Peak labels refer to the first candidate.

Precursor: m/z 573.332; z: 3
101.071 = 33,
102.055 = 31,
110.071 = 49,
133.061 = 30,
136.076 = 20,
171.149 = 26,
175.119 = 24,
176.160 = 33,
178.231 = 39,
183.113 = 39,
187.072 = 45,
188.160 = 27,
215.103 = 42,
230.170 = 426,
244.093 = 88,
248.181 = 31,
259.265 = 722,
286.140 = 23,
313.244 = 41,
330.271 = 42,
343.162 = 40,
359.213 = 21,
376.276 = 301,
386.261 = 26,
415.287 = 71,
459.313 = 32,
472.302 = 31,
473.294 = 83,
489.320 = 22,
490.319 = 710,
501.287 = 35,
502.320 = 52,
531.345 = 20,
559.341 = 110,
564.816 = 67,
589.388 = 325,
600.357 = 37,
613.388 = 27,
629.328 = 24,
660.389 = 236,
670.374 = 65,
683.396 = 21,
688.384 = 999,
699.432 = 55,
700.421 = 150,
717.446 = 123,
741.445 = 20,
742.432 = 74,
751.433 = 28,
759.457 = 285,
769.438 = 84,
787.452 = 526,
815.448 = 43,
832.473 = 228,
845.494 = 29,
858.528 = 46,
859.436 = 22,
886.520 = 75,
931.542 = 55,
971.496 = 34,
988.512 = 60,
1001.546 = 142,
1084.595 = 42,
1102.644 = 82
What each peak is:
101.071  Imm-Q
102.055  Imm-E
187.072  internal GE
215.103  internal VD
230.170  tag ion
244.093  internal DQ
286.140  internal GEV
330.271  a1
343.162  internal VDQ
376.276  y1
415.287  b2
473.294  y2-17
490.319  y2
502.320  b3
531.345  a4
559.341  b4
589.388  y3
660.389  a5
670.374  b5-18
688.384  b5
699.432  y4-18
700.421  y4-17
717.446  y4
759.457  a6
769.438  b6-18
787.452  b6
815.448  y5-17
832.473  y5
858.528  a7
886.520  b7
931.542  y6
1001.546  b8
Call: K[+229.1629]GSGEVVDQVNK[+229.1629]
Match confidence: 0.60
Alternatives: [+229.1629]-KGSGEVVDQVNK[+229.1629] (confidence 0.35)
The site of the modification is ambiguous.
From protein: L-cystine-binding protein TcyA (tcyA, P42199); Residues: 232-243; Organism: Bacillus subtilis

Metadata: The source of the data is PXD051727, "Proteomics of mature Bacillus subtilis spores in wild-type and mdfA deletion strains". The material is from Bacillus subtilis PY79. Conditions of this sample: strain: PY79; material: mature spores; extract: high pH reversed-phase peptide fraction; fraction: 2. Digestion of the proteins employed trypsin. The data come from Orbitrap Fusion.